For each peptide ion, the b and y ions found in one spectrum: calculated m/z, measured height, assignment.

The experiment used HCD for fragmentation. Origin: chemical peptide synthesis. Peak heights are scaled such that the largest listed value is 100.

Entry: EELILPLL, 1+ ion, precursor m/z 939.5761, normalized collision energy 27
```
245.186 <6> y2
259.092 <9> b2
342.239 <95> y3
372.177 <62> b3
455.323 <49> y4
485.261 <100> b4
568.407 <2> y5
598.345 <34> b5
```

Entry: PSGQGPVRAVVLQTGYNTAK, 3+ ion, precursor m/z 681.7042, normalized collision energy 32
```
147.113 <19> y1
185.092 <24> b2
218.150 <13> y2
242.114 <8> b3
319.198 <13> y3
370.172 <11> b4
390.212 <8> b8^2+
425.730 <29> b9^2+
427.194 <3> b5
433.241 <14> y4
475.264 <36> b10^2+
524.799 <25> b11^2+
581.341 <12> b12^2+
596.304 <8> y5
645.370 <8> b13^2+
653.325 <22> y6
710.899 <3> y13^2+
724.404 <4> b15^2+
754.373 <42> y7
808.960 <12> y15^2+
837.470 <43> y16^2+
850.453 <7> b9
882.432 <26> y8
901.500 <12> y17^2+
930.010 <63> y18^2+
949.521 <16> b10
973.526 <100> y19^2+
995.516 <24> y9
1048.590 <20> b11
1094.584 <12> y10
1161.674 <11> b12
1289.732 <4> b13
```

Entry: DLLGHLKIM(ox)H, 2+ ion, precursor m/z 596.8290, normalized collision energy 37
```
156.077 <100> y1
229.118 <41> b2
303.112 <13> y2
329.191 <1> y5^2+
342.202 <4> b3
397.721 <11> y6^2+
399.224 <2> b4
416.196 <7> y3
426.231 <10> y7^2+
482.773 <10> y8^2+
536.283 <18> b5
539.315 <3> y9^2+
544.291 <11> y4
649.367 <11> b6
657.375 <13> y5
777.462 <6> b7
794.434 <4> y6
851.456 <10> y7
890.546 <4> b8
964.540 <3> y8
1037.581 <2> b9
```

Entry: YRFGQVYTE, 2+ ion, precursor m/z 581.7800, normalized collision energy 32
```
148.060 <46> y1
249.108 <81> y2
320.172 <8> b2
326.664 <4> b5^2+
376.198 <3> b6^2+
412.171 <6> y3
467.240 <1> b3
500.248 <2> y8^2+
508.253 <9> b8^2+
524.262 <5> b4
652.320 <56> b5
751.389 <100> b6
914.452 <70> b7
999.489 <1> y8
1015.500 <11> b8
```

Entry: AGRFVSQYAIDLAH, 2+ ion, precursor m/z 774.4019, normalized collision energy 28
```
156.077 <100> y1
227.114 <32> y2
285.167 <3> b3
340.198 <14> y3
455.225 <16> y4
490.751 <9> b9^2+
531.304 <4> b5
547.293 <3> b10^2+
568.309 <4> y5
604.807 <18> b11^2+
618.336 <2> b6
639.346 <3> y6
661.349 <3> b12^2+
696.867 <2> b13^2+
746.394 <5> b7
802.409 <2> y7
909.458 <5> b8
980.495 <8> b9
1017.500 <2> y9
1093.579 <8> b10
1208.606 <28> b11
1263.637 <1> y11
1321.690 <12> b12
1392.727 <43> b13
```